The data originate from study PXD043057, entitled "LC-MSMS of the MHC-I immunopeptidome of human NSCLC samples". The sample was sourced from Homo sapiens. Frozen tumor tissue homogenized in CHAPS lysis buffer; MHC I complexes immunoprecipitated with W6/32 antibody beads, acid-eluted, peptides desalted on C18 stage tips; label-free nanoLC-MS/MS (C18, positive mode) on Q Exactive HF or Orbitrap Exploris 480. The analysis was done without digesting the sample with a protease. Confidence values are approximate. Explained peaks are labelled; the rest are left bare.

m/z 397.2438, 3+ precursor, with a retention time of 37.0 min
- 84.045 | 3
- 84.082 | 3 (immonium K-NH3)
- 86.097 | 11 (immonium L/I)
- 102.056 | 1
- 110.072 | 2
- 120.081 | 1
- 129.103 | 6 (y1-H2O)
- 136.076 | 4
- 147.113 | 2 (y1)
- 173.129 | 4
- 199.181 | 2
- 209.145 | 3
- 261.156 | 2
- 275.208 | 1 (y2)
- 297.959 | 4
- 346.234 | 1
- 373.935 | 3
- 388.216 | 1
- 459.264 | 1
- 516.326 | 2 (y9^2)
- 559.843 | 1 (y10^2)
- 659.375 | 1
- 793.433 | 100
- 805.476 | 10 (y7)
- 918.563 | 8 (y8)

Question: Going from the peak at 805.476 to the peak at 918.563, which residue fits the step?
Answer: Peak-to-peak difference 113.087; matches leucine or isoleucine (L/I), residue mass 113.084.

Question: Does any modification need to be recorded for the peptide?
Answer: None to report.

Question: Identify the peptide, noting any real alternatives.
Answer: ASIISLKSDKK
Chance of being right: 0.99

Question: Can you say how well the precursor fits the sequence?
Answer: The calculated m/z comes out at 397.2432, for an error of +1.5 ppm.